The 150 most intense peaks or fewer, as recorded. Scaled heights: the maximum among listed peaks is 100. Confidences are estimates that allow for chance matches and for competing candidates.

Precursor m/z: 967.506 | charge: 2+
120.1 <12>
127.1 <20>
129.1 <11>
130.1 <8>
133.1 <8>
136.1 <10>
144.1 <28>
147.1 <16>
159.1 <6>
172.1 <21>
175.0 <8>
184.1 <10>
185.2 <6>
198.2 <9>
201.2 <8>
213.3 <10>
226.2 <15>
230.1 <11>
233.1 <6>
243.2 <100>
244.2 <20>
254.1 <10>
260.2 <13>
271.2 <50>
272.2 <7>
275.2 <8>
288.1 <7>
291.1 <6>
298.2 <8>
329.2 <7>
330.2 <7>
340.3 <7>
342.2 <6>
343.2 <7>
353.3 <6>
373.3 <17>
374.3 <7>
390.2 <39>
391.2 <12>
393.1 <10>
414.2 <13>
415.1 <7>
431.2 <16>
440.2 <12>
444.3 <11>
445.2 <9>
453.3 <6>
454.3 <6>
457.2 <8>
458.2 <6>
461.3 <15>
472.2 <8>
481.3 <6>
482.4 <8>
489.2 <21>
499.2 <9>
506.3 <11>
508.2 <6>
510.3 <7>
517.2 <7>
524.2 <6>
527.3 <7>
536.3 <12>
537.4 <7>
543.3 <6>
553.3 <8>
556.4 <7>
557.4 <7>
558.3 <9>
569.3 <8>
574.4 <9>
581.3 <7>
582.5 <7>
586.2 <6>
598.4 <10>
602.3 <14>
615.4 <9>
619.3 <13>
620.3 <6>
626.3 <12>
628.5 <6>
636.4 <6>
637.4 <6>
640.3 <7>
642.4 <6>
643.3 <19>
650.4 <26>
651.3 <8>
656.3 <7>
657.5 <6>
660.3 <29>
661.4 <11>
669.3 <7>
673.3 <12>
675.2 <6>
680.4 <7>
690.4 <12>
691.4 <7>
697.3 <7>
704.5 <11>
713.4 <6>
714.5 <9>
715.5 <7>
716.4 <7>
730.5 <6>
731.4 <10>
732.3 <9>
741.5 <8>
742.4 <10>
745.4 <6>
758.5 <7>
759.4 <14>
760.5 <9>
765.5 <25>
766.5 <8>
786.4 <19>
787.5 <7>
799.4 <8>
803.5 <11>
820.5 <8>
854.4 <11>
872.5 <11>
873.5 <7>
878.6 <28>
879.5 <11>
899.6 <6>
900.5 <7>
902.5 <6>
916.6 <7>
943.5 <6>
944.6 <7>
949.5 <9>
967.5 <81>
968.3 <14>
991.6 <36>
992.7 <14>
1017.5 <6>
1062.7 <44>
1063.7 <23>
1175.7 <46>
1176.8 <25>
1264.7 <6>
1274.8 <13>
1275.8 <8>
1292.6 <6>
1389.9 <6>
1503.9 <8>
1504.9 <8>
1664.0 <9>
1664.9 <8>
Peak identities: y(1) = 147.1 | y(2) = 260.2 | y(3) = 373.3 | y(4) = 536.3 | y(5) = 650.4 | y(6) = 765.5 | y(7) = 878.6 | y(8) = 991.6 | y(9) = 1062.7 | y(10) = 1175.7 | y(11) = 1274.8 | y(12) = 1389.9 | y(13) = 1503.9 | y(14) = 1664.0 | b(1) = 172.1 | b(2) = 271.2 | b(3) = 431.2 | b(5) = 660.3 | b(6) = 759.4 | b(7) = 872.5 | b(8) = 943.5 | y(1)-H2O = 129.1 | b(2)-NH3 = 254.1 | b(3)-NH3 = 414.2 | b(4)-H2O = 527.3 | b(5)-H2O = 642.4 | b(5)-NH3 = 643.3 | b(6)-NH3 = 742.4 | b(7)-H2O = 854.4 | a(1) = 144.1 | a(2) = 243.2 | a(4) = 517.2 | a(6) = 731.4 | immonium Y = 136.1 | y(5) 13C = 651.3 | b(5) 13C = 661.4 | y(6) 13C = 766.5 | b(7) 13C = 873.5 | y(7) 13C = 879.5 | y(8) 13C = 992.7 | y(9) 13C = 1063.7 | y(10) 13C = 1176.8 | y(11) 13C = 1275.8 | y(13) 13C = 1504.9 | y(14) 13C = 1664.9
Possible identities:
- [Carbamidomethyl]-NVC[Carbamidomethyl]NDVLALLDNYLIK (leaning, 80%)
Measured neutral mass: 1932.997 Da

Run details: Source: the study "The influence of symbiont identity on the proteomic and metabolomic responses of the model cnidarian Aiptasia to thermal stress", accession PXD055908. The biological material was derived from Exaiptasia diaphana. Conditions of this sample: material: host tissue fraction (symbionts removed). Proteins were cut into peptides with trypsin. Instrument = Orbitrap Fusion Lumos; fragmentation = HCD. The fragment scans are low resolution (about ±0.5 m/z).